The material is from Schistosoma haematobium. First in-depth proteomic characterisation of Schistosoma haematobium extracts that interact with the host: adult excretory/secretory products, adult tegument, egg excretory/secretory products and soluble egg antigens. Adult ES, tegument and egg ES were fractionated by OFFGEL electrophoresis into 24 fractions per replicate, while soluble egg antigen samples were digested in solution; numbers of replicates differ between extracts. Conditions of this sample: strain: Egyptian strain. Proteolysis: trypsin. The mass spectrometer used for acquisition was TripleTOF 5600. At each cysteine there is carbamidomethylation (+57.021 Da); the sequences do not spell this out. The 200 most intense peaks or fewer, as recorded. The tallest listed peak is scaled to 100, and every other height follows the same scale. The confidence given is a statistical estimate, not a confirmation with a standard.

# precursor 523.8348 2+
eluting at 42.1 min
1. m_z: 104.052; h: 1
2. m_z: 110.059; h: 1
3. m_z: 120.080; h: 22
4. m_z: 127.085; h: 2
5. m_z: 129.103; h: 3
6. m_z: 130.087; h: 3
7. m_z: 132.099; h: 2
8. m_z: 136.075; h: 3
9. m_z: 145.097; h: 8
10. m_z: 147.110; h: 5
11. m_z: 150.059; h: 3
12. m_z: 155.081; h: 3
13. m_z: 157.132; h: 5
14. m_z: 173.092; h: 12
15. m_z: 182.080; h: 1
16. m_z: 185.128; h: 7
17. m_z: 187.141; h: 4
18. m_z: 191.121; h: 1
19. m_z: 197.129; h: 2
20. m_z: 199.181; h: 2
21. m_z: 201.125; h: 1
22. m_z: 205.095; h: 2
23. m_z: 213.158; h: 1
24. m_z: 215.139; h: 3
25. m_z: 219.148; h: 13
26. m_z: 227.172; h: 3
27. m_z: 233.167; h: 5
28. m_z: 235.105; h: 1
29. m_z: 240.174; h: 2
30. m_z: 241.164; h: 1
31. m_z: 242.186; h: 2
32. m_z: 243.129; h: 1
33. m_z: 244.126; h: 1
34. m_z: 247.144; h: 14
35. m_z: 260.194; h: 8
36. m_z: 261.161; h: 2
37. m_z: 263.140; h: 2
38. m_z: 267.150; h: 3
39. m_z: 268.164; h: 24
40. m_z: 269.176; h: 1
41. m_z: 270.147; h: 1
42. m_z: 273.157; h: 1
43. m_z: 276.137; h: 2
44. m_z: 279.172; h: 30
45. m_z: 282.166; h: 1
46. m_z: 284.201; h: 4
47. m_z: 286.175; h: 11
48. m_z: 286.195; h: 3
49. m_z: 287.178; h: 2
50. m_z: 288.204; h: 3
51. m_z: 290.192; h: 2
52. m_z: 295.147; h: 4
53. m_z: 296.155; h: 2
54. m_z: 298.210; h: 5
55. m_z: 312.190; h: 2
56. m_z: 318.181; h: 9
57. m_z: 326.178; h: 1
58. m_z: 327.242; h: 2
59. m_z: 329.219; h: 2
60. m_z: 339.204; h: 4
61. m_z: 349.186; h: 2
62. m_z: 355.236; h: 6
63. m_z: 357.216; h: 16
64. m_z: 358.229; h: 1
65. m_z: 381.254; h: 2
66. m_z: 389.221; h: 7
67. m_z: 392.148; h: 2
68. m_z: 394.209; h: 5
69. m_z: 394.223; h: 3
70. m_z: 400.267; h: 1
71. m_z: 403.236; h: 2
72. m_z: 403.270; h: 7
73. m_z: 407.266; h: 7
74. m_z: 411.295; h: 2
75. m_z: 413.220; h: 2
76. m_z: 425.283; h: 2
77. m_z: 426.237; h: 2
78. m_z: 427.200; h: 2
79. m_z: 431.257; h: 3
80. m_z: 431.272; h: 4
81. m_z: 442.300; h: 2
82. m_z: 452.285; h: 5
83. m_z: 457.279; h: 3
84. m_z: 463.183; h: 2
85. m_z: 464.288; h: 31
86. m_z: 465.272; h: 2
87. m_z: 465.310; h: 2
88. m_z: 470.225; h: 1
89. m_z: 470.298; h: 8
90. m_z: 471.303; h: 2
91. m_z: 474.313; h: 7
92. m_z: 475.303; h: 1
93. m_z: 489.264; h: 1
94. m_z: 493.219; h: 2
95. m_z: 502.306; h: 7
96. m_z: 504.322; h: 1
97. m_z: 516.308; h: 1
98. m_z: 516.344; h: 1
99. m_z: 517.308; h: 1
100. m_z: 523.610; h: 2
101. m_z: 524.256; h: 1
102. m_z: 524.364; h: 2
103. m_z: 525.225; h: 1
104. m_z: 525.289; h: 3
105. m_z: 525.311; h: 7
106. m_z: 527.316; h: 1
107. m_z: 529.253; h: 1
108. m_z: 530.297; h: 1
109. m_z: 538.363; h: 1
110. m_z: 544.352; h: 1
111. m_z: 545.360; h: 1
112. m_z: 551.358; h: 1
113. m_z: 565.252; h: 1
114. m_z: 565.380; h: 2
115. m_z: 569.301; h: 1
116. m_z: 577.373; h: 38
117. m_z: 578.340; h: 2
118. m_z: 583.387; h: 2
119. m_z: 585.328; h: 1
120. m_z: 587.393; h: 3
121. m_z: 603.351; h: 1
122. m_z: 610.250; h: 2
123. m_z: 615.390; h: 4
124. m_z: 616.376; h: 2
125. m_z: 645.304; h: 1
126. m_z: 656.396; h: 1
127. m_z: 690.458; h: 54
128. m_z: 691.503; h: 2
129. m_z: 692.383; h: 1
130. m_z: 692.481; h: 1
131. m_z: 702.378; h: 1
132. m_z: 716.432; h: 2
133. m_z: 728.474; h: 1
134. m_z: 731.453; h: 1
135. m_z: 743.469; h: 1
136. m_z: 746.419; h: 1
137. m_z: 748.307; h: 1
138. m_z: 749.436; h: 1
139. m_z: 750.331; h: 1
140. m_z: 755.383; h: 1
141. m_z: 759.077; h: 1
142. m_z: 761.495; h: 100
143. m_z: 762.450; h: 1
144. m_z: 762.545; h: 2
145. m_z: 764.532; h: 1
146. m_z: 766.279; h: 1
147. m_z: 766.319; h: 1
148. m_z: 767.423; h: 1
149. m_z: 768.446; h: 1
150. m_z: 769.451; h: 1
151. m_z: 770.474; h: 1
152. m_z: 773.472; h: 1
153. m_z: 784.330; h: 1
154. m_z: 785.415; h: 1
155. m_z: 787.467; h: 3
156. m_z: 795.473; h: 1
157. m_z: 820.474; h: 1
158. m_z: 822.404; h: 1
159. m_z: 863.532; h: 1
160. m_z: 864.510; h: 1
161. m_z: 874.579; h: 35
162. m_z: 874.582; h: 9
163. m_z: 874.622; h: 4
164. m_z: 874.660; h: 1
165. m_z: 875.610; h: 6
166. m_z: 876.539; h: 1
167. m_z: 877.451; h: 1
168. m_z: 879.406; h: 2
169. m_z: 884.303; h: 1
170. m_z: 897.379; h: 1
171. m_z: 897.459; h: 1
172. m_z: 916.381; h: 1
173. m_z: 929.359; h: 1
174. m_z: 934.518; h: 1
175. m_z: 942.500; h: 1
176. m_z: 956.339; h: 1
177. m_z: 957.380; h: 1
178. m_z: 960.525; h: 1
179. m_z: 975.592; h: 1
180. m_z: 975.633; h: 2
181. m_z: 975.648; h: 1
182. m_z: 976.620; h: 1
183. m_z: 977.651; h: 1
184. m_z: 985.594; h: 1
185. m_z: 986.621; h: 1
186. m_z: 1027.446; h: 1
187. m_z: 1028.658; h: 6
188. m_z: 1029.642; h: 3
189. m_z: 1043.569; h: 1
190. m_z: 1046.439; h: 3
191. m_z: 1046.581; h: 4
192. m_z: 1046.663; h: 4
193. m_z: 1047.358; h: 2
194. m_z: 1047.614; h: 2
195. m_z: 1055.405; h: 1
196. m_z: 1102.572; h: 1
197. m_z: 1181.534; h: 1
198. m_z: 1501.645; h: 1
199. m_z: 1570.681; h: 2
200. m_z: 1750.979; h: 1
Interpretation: ATIAILGFIK [near certain]
Mods: none | Share of listed intensity explained: 54% | Bond coverage: 8 of 9 | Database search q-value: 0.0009 | Measured neutral mass: 1045.655 Da
Fragment annotation: {"120.080": "imm F", "129.103": "y1-18", "130.087": "y1-17", "145.097": "a2", "155.081": "b2-18", "173.092": "b2", "185.128": "internal IA", "197.129": "internal TI-18", "215.139": "internal TI", "233.167": "internal FI-28", "242.186": "y2-18", "261.161": "internal FI", "268.164": "b3-18", "286.175": "b3", "287.178": "b3 iso1", "318.181": "internal LGF", "329.219": "a4", "339.204": "b4-18", "355.236": "internal AILG", "357.216": "b4", "381.254": "y7(2+)", "407.266": "y3", "411.295": "internal IAIL", "452.285": "b5-18", "464.288": "y4", "470.298": "b5", "471.303": "b5 iso1", "577.373": "y5", "583.387": "b6", "690.458": "y6", "761.495": "y7", "787.467": "b8", "874.579": "y8", "975.633": "y9", "1046.663": "prec"}